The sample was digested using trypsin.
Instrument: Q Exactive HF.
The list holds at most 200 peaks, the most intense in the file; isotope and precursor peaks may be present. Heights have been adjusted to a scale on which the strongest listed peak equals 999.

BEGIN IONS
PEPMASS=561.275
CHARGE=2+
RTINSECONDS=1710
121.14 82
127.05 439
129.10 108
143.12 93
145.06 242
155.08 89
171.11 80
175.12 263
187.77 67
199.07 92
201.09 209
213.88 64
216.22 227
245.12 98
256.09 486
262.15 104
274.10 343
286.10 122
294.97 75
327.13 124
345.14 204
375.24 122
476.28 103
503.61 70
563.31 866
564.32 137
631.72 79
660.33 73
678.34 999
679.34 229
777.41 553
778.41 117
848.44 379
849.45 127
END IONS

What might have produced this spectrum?
GSEAVDSTLSR - very high, 99%

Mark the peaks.
y6 at 678.34, y5 at 563.31, y7 at 777.41, b3-H2O at 256.09, b2-H2O at 127.05, y8 at 848.44, b3 at 274.10, y1 at 175.12, b2 at 145.06, y6 13C at 679.34, internal EA at 201.09, b4 at 345.14, y5 13C at 564.32, b4-H2O at 327.13, y3 at 375.24, y7 13C at 778.41, y2 at 262.15, y4 at 476.28, y2-NH3 at 245.12, internal AV-CO at 143.12, internal AV at 171.11, y6-H2O at 660.33

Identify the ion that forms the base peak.
m/z 678.34 = y6; the last 6 residues (DSTLSR), charge 1+.

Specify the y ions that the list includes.
y1, y2, y3, y4, y5, y6, y7 and y8.

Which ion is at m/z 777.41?
For m/z 777.41, the assignment is y7: the last 7 residues (VDSTLSR), charge 1+.

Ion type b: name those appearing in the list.
b2, b3 and b4.